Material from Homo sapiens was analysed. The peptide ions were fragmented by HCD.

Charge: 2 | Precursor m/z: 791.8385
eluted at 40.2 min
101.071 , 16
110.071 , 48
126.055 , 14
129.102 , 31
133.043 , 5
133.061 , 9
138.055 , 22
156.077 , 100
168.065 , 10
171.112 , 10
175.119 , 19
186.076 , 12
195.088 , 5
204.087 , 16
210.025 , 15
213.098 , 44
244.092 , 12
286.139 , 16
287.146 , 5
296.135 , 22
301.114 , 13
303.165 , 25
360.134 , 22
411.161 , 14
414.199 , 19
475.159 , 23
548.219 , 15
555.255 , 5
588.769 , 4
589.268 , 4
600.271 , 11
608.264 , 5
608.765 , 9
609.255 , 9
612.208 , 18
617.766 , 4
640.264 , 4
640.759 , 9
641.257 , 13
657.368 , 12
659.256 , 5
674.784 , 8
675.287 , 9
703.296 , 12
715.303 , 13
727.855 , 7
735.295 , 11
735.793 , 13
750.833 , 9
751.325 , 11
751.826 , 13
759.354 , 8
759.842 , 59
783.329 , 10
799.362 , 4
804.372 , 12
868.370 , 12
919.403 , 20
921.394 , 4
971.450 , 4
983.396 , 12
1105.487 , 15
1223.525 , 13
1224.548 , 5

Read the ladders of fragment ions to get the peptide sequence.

Neutral mass 1581.662 Da (precursor m/z 791.8385, 2+).

We read the y series from the C-terminus, starting from water plus a proton (19.018):
y1 156.077: +137.059 = H
y2 213.098: +57.021 = G
y3 360.134: +147.036 = M(+15.99)
y4 475.159: +115.025 = D
y? 868.370: +393.211 = an unassigned stretch
y? 983.396: +115.026 = D
Delta mass, final y ion to intact peptide (MH+): 599.27 = an unassigned stretch

From the N-terminus, the b series, with one proton (1.007) as its origin:
b2 171.112: +170.105 = a gap consistent with A + V, or G + L/I
b3 286.139: +115.027 = D
b4 414.199: +128.060 = Q
b5 600.271: +186.072 = W
b6 715.303: +115.032 = D
b8 971.450: +256.147 = a gap consistent with K + Q
b10 1223.525: +252.075 = a gap consistent with D + H
Mass difference, last b ion to MH+ minus H2O: 341.13 = an unassigned stretch

From b 971.450, y 475.159 and the neutral mass: 137.07 = H

The steps fix (170.105 Da)DQWD(256.147 Da)HDM(ox)GH, where a mass stands for residues that they leave open.

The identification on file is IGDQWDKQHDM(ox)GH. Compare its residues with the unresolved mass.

170.105: IG, 170.106 by calculation
256.147: KQ, 256.154 by calculation
The peptide's calculated mass is 1581.663 Da.

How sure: almost certain
Matched peaks: y1 +H = 156.077, y2 +G = 213.098, y3 +M(ox) = 360.134, y4 +D = 475.159, y7 +KQH = 868.370, y8 +D = 983.396, y12²⁺ = 735.295, b2 +IG = 171.112, b3 +D = 286.139, b4 +Q = 414.199, b5 +W = 600.271, b6 +D = 715.303, b8 +KQ = 971.450, b10 +HD = 1223.525, y2-H2O = 195.088, y3-CH4SO = 296.135, y4-CH4SO = 411.161, y5-CH4SO = 548.219, y7-CH4SO = 804.372, y8-CH4SO = 919.403, y10-H2O²⁺ = 640.264, y10-NH3²⁺ = 640.759, y12-CH4SO²⁺ = 703.296, parent-CH4SO²⁺ = 759.842, parent-NH3²⁺ = 783.329, int. DQ = 244.092, int. GDQ = 301.114, immonium Q = 101.071, immonium H = 110.071, y10-NH3²⁺ iso1 = 641.257, y12²⁺ iso1 = 735.793